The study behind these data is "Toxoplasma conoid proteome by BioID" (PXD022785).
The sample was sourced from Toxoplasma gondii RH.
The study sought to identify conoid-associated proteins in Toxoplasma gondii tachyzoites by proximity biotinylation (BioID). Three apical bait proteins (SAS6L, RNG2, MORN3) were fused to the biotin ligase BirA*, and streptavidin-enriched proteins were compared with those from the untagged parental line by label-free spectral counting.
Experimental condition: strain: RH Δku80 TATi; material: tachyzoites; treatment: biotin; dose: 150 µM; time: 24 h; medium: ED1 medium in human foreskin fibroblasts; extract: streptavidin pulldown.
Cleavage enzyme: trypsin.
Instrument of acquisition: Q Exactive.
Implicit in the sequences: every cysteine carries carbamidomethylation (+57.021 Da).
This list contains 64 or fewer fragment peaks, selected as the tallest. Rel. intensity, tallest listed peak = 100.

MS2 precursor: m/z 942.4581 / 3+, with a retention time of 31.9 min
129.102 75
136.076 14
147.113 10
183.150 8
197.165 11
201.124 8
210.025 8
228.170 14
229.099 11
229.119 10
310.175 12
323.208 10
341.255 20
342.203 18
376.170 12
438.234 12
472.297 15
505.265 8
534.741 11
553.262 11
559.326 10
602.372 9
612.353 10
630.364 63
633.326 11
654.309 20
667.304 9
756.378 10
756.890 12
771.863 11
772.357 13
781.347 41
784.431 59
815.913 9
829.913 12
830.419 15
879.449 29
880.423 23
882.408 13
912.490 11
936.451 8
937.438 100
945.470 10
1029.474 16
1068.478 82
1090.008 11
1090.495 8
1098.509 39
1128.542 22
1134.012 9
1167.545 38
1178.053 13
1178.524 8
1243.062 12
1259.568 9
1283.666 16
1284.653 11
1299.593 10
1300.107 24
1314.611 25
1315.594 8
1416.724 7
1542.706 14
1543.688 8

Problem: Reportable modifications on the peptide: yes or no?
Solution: No reportable modification.

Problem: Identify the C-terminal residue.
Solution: Residue: lysine (K).

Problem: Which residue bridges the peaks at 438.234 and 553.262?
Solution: Peak-to-peak difference 115.028; matches aspartate (D), residue mass 115.027.

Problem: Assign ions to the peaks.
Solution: 937.438 [y8], 1068.478 [y9], 129.102 [y1-H2O], 630.364 [b6], 781.347 [y6], 1098.509 [y19++], 1167.545 [y10], 879.449 [b16++], 1314.611 [y11], 880.423 [y7], 1128.542 [b21-NH3++], 654.309 [int PPKDDT], 341.255 [b3], 1283.666 [b12], 472.297 [b4], 830.419 [b15++ isotope], 228.170 [b2], 1542.706 [y13], 136.076 [Imm-Y], 310.175 [y2], 829.913 [b15++], 1243.062 [y22++], 376.170 [int PMF], 438.234 [y3], 633.326 [b12-H2O++], 771.863 [y13++], 229.099 [int PM], 553.262 [y4], 534.741 [y9++], 1299.593 [y23++], 756.378 [b14++], 323.208 [int PPK], 612.353 [b6-H2O], 147.113 [y1], 559.326 [b5], 667.304 [y5], 602.372 [a6], 936.451 [precursor-H2O+++]

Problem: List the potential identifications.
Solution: KVIMSAPPKDDTPMFVMGVNNDQYK
Match probability: 0.99

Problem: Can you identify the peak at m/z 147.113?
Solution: Ion: y1. m/z: 147.113. Corresponds to the last residue (K), charge 1+.

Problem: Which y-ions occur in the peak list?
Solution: y1, y2, y3, y4, y5, y6, y7, y8, y9, y10, y11, y13, y19, y22 and y23.